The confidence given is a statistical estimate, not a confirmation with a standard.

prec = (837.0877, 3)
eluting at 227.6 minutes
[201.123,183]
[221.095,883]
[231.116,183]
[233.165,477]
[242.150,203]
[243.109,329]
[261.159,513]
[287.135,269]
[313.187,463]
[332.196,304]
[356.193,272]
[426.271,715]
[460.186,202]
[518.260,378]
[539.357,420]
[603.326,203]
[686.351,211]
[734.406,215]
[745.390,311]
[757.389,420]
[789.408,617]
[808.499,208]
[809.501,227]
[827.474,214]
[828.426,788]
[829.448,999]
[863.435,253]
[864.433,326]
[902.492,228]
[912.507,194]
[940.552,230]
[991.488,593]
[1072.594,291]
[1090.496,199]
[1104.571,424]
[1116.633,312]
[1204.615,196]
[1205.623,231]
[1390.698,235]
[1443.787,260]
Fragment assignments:
y2+ 221.095
a2+ 233.165
b2+ 261.159
TGQ internal 287.135
b3+ 332.196
b5+ 518.260
b7+ 686.351
b8+ 757.389
b9+ 828.426
b10+ 991.488
b11+ 1104.571
b12+ 1205.623
b14+ 1390.698
Top hit: FLAADPAAAYITGQVLQVDGGMVMA
Estimated confidence: high
Explained intensity: 40%
Cleavages seen: 11 of 24
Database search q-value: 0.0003
Measured neutral mass: 2508.241 Da
Stretches of unproven order: F1-L2, A4-D5, P6-A7, G13-Q14, V15-V23, M24-A25

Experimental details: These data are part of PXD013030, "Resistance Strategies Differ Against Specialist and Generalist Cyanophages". Conditions of this sample: organism: Synechococcus; treatment: cyanophage infection. The protease used was trypsin. The fragmentation method was HCD, and the measurements were made on Q Exactive.